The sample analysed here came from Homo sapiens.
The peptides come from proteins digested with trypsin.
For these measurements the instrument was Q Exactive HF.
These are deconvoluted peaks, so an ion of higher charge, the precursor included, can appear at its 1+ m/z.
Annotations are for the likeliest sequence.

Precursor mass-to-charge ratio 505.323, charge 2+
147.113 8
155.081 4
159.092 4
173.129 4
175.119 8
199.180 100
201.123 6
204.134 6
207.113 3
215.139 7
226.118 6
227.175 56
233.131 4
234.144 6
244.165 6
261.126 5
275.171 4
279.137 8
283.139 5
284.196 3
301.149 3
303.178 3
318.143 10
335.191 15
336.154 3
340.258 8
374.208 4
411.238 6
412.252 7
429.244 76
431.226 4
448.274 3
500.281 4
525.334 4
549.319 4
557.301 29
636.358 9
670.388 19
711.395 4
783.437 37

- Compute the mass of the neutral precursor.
  1008.631 Da, i.e. (m/z − 1.00728) × 2.

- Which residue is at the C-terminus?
  It is lysine (K).

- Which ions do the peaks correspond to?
  y(1) = 147.113; y(2) = 204.134; y(4) = 429.244; y(5) = 557.301; y(6) = 670.388; b(2) = 227.175; b(3) = 340.258; a(2) = 199.180; int. PG = 155.081; int. QP = 226.118; int. QPG = 283.139

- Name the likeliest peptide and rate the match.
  {"ILLIQQPGK": "98%"}

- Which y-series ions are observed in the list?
  y1, y2, y4, y5 and y6.

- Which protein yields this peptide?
  Ribonucleases P/MRP protein subunit POP1 (POP1, Q99575), residues 597 to 605.

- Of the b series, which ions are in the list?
  b2 and b3.

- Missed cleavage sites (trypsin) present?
  No missed sites.